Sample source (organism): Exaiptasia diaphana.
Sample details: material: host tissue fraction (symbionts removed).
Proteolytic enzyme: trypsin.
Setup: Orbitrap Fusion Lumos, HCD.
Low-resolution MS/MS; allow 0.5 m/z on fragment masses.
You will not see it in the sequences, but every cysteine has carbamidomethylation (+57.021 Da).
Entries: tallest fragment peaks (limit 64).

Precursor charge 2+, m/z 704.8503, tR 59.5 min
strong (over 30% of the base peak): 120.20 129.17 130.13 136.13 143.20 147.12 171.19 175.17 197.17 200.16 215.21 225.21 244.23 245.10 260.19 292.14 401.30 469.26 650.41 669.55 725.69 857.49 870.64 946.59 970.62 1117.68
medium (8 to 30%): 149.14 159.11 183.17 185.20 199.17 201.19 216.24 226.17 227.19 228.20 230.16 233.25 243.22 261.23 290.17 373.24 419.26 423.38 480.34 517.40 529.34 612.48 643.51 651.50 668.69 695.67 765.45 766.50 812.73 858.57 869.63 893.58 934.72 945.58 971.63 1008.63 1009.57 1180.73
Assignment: MCFLDVNPTALK
Confidence: 99%
Mods: only the fixed ones; Theoretical neutral mass: 1407.6890 Da; Intensity explained: 24%; Cleavages seen: 7 of 11; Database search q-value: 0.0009; Precursor neutral mass: 1407.686 Da; Order not shown by the fragments: M1-C2, D5-V6, P8-A10
Assignments:
mz,ion
120.20,Imm-F
129.17,y_1-H2O
147.12,y_1
243.22,y_2-NH3
260.19,y_2
292.14,b_2
529.34,y_5
643.51,y_6
857.49,y_8
858.57,y_8 iso1
970.62,y_9
971.63,y_9 iso1
1117.68,y_10